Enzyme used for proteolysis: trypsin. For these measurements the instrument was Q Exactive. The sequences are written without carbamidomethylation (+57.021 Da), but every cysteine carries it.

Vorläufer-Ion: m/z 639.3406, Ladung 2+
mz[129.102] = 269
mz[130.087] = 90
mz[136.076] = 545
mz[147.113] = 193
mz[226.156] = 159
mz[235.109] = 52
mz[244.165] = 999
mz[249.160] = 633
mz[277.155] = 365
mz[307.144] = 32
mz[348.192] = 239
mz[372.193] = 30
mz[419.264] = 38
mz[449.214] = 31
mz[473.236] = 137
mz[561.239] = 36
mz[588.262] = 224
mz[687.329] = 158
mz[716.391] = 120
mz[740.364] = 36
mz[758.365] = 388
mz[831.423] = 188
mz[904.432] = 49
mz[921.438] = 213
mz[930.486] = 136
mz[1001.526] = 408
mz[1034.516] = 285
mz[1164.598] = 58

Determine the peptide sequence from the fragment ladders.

The 2+ precursor at m/z 639.3406 corresponds to a neutral mass of 1276.667 Da.

y ions, from the C-terminus, starting at water plus a proton (19.018):
y1 147.113: +128.095 = K
y2 244.165: +97.052 = P
y 716.391: +472.226 = an unresolved gap
y 831.423: +115.032 = D
y 930.486: +99.063 = V
y 1001.526: +71.040 = A
y 1164.598: +163.072 = Y
Taking the last y ion from MH+ leaves 113.08 = L/I

b ions: N-terminus first, starting mass one proton (1.007):
b2 277.155: +276.148 = a gap, perhaps L/I + Y
b3 348.192: +71.037 = A
b 1034.516: +686.324 = an unresolved gap
From: last b ion; to: whole peptide (MH+ - H2O); difference: 225.15 = a gap, perhaps K + P

Partial sequence: LYAVD[472.226]PK. L is written for L/I.

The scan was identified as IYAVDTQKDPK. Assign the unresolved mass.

The gap of 472.226 is TQKD, calculated 472.228.
Calculated mass 1276.666 Da; observed 1276.667 Da.

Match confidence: 99%
Peak annotations: y1 +K 147.11 | y2 +P 244.17 | y6 716.39 | y7 +D 831.42 | y8 +V 930.49 | y9 +A 1001.53 | y10 +Y 1164.60 | b2 +IY 277.16 | b3 +A 348.19 | b9 1034.52 | y1-H2O 129.10 | y1-NH3 130.09 | y2-H2O 226.16 | a2 249.16 | internal YA 235.11 | internal DTQK 473.24 | Y immonium 136.08